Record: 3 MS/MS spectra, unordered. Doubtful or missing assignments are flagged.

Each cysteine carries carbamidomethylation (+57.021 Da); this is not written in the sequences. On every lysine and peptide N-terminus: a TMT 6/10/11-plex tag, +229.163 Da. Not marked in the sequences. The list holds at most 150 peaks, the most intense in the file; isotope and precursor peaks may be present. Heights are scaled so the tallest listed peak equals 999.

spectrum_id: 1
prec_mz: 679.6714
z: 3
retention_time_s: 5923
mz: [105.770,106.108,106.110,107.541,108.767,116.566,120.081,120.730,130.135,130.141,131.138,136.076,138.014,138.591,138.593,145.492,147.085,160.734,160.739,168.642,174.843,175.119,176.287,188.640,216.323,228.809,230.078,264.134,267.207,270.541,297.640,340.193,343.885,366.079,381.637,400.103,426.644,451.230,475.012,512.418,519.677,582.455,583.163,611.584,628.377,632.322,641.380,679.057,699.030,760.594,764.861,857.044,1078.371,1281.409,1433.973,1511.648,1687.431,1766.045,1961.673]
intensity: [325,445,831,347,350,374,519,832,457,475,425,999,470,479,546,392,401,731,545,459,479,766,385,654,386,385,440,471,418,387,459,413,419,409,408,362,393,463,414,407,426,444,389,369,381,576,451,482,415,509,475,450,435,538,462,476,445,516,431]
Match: no peptide assigned

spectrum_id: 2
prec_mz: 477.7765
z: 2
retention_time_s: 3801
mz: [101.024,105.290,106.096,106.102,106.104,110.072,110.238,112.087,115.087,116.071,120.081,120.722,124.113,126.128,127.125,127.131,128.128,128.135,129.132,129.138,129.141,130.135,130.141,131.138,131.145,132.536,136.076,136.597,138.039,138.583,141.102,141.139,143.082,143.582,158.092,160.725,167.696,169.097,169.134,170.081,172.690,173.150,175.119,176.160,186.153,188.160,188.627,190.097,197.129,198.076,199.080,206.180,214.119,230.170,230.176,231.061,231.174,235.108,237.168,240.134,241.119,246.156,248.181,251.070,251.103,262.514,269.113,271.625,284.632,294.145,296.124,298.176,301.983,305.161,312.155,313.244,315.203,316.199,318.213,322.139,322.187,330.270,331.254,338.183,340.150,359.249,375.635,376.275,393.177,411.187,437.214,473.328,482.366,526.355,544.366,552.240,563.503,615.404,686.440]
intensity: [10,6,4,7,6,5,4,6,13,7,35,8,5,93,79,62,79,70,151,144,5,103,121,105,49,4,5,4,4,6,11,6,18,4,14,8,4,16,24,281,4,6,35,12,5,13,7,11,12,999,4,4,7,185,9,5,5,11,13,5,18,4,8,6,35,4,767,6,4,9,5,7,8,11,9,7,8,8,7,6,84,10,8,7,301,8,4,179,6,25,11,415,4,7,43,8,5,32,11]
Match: no peptide assigned

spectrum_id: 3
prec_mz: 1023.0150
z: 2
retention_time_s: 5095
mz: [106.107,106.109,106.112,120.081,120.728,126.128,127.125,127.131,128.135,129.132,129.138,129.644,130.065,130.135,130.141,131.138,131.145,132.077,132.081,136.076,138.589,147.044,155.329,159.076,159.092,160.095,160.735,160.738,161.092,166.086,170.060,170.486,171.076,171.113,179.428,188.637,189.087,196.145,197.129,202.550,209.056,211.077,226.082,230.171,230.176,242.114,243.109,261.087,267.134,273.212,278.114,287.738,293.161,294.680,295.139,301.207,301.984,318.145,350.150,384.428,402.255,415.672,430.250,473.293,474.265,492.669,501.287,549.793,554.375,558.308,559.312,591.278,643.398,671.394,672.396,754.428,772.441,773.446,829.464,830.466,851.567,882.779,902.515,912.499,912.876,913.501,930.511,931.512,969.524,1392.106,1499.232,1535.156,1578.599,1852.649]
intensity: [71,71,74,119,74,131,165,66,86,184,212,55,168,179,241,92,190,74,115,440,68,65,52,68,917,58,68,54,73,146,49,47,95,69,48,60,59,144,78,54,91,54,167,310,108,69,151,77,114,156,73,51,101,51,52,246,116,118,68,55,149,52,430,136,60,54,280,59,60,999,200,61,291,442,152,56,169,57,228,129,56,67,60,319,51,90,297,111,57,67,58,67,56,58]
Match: unidentified

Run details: Sample source (organism): Drosophila melanogaster. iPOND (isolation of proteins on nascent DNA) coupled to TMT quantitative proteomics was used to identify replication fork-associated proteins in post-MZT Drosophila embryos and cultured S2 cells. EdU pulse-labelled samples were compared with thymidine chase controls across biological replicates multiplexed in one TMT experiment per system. Experimental condition: material: whole embryos; time: 3-5 h after egg laying (post-MZT); extract: iPOND streptavidin pull-down of EdU-labelled nascent chromatin; multiplexed conditions: EdU pulse and thymidine chase replicates. The digestion used trypsin. Fragmented using HCD.